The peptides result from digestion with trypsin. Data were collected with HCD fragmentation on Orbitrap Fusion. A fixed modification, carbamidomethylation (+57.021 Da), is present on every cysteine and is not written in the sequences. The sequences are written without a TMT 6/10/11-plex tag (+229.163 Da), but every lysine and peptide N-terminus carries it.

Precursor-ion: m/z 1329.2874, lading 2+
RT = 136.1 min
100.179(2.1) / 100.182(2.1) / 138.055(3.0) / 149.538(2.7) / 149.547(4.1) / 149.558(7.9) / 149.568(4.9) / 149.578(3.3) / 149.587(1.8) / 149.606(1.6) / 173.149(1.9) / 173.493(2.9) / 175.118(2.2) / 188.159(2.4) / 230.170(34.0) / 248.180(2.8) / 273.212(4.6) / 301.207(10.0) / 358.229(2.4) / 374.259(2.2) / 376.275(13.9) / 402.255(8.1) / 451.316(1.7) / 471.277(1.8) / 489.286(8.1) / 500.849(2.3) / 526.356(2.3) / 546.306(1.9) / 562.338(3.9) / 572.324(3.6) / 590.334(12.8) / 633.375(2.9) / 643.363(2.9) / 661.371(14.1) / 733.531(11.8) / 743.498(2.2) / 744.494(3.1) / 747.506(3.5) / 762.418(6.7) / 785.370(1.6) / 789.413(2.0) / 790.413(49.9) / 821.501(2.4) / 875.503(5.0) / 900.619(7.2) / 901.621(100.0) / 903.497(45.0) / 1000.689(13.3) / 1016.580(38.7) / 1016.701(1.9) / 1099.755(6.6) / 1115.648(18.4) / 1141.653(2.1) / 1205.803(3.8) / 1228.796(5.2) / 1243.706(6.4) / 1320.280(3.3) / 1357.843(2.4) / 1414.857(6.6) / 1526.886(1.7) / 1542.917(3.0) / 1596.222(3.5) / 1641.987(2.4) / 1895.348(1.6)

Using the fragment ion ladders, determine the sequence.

The precursor m/z of 1329.2874 at charge 2+ translates to a neutral mass of 2656.560 Da.

In the y series, reading runs from the C-terminus and begins at water plus a proton (19.018):
y1 376.275: +357.257 = K(+229.16)
y2 733.531: +357.256 = K(+229.16)
y4 901.621: +168.090 = a gap that may be A + P (this step gives no order)
y5 1000.689: +99.068 = V
y6 1099.755: +99.066 = V
y7 1228.796: +129.041 = E
y8 1357.843: +129.047 = E
y9 1414.857: +57.014 = G
y10 1542.917: +128.060 = Q
y11 1641.987: +99.070 = V
MH+ - last y ion: 1015.58 = an open gap

b series, N-terminal residue first, counted from a proton (1.007):
b1 301.207: +300.200 = A with the terminal +229.16
b2 402.255: +101.048 = T
b3 489.286: +87.031 = S
b4 590.334: +101.048 = T
b5 661.371: +71.037 = A
b6 790.413: +129.042 = E
b7 903.497: +113.084 = L/I
b8 1016.580: +113.083 = L/I
b9 1115.648: +99.068 = V
b10 1243.706: +128.058 = Q

That gives ATSTAELLVQGEEVV[gap 168.090]KK; these steps do not settle the rest. Read L as L or I.

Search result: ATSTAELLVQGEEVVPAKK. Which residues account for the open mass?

PA weighs 168.090, for the gap of 168.090.
Total: 2656.562 Da calculated, 2656.560 Da from the precursor.

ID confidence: almost certain
Interpreted peaks: 376.275 is y1 +K, 733.531 is y2 +K, 901.621 is y4 +PA, 1000.689 is y5 +V, 1099.755 is y6 +V, 1228.796 is y7 +E, 1357.843 is y8 +E, 1414.857 is y9 +G, 1542.917 is y10 +Q, 1641.987 is y11 +V, 821.501 is y11 2+, 301.207 is b1 +A, 402.255 is b2 +T, 489.286 is b3 +S, 590.334 is b4 +T, 661.371 is b5 +A, 790.413 is b6 +E, 903.497 is b7 +L, 1016.580 is b8 +L, 1115.648 is b9 +V, 1243.706 is b10 +Q, 1141.653 is b18 2+, 471.277 is b3-H2O, 572.324 is b4-H2O, 643.363 is b5-H2O, 273.212 is a1, 374.259 is a2, 562.338 is a4, 633.375 is a5, 762.418 is a6, 875.503 is a7, 1320.280 is precursor-H2O 2+, 526.356 is internal PAK, 230.170 is cleaved tag